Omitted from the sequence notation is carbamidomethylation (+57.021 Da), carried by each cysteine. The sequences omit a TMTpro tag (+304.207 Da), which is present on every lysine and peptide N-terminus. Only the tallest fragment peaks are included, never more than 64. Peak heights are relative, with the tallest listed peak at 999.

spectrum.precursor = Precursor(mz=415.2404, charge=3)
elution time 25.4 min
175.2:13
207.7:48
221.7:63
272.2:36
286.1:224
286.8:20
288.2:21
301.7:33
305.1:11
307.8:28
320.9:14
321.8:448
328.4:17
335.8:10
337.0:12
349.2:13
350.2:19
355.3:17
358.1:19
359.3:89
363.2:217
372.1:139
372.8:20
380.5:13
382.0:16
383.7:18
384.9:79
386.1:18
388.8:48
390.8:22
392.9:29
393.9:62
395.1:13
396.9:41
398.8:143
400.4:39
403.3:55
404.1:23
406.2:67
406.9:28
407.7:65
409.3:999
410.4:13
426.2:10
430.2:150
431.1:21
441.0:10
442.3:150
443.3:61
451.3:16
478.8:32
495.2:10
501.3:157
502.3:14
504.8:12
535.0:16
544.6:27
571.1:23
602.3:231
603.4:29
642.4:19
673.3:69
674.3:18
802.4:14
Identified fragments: 409.3 -> p-H2O(3+) | 321.8 -> b3(2+) | 602.3 -> y6 | 286.1 -> b2(2+) | 363.2 -> b4-H2O(2+) | 501.3 -> y5 | 442.3 -> b1 | 430.2 -> y4 | 398.8 -> b5-H2O(2+) | 372.1 -> b4(2+) | 359.3 -> y3 | 407.7 -> b5(2+) | 301.7 -> y6(2+) | 478.8 -> b7(2+) | 603.4 -> y6 isotope | 431.1 -> y4 isotope | 288.2 -> y2 | 502.3 -> y5 isotope
Candidate sequences:
- HEATAAALR | 99%
Chemical formula: C47[13C]7H91N15[15N]2O16
Theoretical neutral mass: 1242.7005 Da
Precursor mass error: -0.9 ppm
Explained intensity: 72%
Cleavages seen: 7 of 8
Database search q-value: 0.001
Peptide ends: one end was not made by the enzyme

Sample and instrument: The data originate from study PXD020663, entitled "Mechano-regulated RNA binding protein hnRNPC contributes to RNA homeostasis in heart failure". Organism: Homo sapiens. The digestion used trypsin. Data were collected with CID fragmentation on Orbitrap Fusion Lumos. Expect fragment mass errors of up to 0.5 m/z.